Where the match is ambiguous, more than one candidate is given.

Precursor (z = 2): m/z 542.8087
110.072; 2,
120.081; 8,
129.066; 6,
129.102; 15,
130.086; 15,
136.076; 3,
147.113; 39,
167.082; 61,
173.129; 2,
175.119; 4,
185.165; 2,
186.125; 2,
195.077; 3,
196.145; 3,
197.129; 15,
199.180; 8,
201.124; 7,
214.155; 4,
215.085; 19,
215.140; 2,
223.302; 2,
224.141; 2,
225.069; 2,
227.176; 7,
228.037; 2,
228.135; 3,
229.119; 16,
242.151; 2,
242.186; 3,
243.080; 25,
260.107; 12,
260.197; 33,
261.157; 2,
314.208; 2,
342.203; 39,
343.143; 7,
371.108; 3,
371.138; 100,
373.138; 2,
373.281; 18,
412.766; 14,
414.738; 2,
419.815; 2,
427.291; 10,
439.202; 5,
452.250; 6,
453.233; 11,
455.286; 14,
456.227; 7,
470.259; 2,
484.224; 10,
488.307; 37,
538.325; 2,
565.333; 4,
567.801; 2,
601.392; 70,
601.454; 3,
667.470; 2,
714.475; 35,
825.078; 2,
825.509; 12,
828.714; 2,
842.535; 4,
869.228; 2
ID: [-17.0265]-QMQILDIIK
Chance of being right: 99%
Alternative assignments: none found
Precursor mass error: +2.8 ppm
Share of listed intensity explained: 76%
Backbone bonds with an ion: 7 of 8
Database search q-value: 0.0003
Protein: LexA repressor (lexA, A0A857DJ77)
Position in protein: 9-17
Species: Dehalobacter restrictus
Measured neutral mass: 1083.603 Da
Peak annotations:
147.113 y1
260.197 y2
373.281 y3
488.307 y4
601.392 y5
714.475 y6
842.535 y7
243.080 b2
371.138 b3
484.224 b4
129.102 y1-H2O
130.086 y1-NH3
242.186 y2-H2O
825.509 y7-NH3
412.766 y7-H2O 2+
225.069 b2-H2O
215.085 a2
343.143 a3
456.227 a4
199.180 internal IL-CO
201.124 internal LD-CO
214.155 internal QI-CO
227.176 internal IL
229.119 internal LD
242.151 internal QI
260.107 internal MQ
342.203 internal ILD
455.286 internal ILDI
470.259 internal QILD

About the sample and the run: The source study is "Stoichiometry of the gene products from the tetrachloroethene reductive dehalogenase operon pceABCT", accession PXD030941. The sample originates from Dehalobacter restrictus. Proteins were proteolysed with trypsin. Mass spectrometer: Orbitrap Exploris 480. Fragmentation method: HCD.